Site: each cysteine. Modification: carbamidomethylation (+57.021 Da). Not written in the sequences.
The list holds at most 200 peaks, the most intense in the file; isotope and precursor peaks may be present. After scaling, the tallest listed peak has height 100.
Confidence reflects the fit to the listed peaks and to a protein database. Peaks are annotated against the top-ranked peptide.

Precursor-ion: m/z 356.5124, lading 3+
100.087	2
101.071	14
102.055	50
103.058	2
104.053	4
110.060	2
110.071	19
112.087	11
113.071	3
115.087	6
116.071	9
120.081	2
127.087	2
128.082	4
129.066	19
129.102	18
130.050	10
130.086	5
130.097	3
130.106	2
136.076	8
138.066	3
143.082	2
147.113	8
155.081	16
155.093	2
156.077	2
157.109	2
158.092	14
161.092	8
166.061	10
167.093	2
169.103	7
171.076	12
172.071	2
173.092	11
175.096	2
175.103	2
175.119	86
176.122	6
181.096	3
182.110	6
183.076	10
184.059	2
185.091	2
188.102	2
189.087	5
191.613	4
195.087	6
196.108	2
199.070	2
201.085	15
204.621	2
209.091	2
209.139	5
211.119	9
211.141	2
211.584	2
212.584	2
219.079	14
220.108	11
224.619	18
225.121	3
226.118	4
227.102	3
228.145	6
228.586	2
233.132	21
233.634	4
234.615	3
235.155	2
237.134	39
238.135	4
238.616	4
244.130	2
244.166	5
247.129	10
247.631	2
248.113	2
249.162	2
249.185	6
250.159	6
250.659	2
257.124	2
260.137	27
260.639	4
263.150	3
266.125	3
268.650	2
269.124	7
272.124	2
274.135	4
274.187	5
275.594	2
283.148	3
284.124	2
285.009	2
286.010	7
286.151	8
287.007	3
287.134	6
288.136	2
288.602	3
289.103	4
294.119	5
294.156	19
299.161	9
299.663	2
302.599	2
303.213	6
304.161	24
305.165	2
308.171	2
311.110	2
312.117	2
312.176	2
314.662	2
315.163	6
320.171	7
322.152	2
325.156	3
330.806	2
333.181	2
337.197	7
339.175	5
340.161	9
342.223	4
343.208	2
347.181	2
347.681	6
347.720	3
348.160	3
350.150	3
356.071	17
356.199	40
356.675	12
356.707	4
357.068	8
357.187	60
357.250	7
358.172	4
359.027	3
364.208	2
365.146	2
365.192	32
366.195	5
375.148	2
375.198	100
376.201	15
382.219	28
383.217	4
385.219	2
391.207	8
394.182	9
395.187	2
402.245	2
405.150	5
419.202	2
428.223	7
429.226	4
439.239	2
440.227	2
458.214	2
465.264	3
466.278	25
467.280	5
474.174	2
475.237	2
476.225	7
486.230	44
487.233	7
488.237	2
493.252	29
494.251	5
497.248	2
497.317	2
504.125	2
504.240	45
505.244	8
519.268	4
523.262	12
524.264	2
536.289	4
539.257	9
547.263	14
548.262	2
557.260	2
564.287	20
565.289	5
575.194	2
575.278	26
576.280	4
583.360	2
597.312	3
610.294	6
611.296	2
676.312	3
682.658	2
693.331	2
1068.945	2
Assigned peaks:
| m/z | ion |
|---|---|
| 101.07 | Imm-Q |
| 102.06 | Imm-E |
| 103.06 | Imm-E M+1 |
| 110.07 | Imm-H |
| 112.09 | Imm-R-NH3 |
| 129.07 | int GA |
| 157.11 | y1-H2O |
| 158.09 | y1-NH3 |
| 167.09 | int HG-CO |
| 173.09 | int AE-CO |
| 175.12 | y1 |
| 176.12 | y1 M+1 |
| 183.08 | int AE-H2O |
| 188.10 | y3(2+) |
| 195.09 | int HG |
| 201.09 | int AE |
| 209.14 | a2 |
| 237.13 | b2 |
| 238.14 | b2 M+1 |
| 238.62 | b5-NH3(2+) |
| 247.13 | b5(2+) |
| 247.63 | b5(2+) M+1 |
| 257.12 | int GAQ |
| 266.13 | int HGA |
| 272.12 | int AEA |
| 274.14 | b6-NH3(2+) |
| 286.15 | y2-H2O |
| 287.13 | y2-NH3 |
| 288.14 | y2-NH3 M+1 |
| 294.16 | b3 |
| 304.16 | y2 |
| 305.17 | y2 M+1 |
| 337.20 | a4 |
| 347.18 | b4-H2O |
| 357.19 | y3-H2O |
| 358.17 | y3-NH3 |
| 365.19 | b4 |
| 366.20 | b4 M+1 |
| 375.20 | y3 |
| 376.20 | y3 M+1 |
| 394.18 | int HGAQ |
| 395.19 | int HGAQ M+1 |
| 475.24 | b5-H2O |
| 476.23 | b5-NH3 |
| 486.23 | y4-H2O |
| 487.23 | y4-H2O M+1 |
| 488.24 | y4-H2O M+2 |
| 493.25 | b5 |
| 494.25 | b5 M+1 |
| 504.24 | y4 |
| 505.24 | y4 M+1 |
| 536.29 | a6 |
| 547.26 | b6-NH3 |
| 548.26 | b6-NH3 M+1 |
| 564.29 | b6 |
| 565.29 | b6 M+1 |
| 575.28 | y5 |
| 576.28 | y5 M+1 |
| 693.33 | b7 |
Match: VHGAQAEAER
Certainty: firm
Alternative assignments: none
Molecular formula: C43H70N16O16 | Calculated monoisotopic mass: 1066.5156 Da | Precursor error: -0.2 ppm | Matched intensity: 54% | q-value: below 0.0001 | Measured neutral mass: 1066.515 Da | Order not fixed by the main ion series: V1-H2

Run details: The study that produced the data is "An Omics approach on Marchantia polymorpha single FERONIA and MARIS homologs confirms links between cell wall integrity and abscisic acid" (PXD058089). Sampled organism(s): Marchantia polymorpha. The sample: run type: fraction series; material: thallus with rhizoids; pooled conditions: Tak-1, Tak-2, Mpfer-1, Mpmri-1; extract: strong cation exchange fractionation; fraction: SCX fraction 8. The enzyme used for digestion was trypsin. Instrument used: Q Exactive Plus. Fragmentation used: HCD.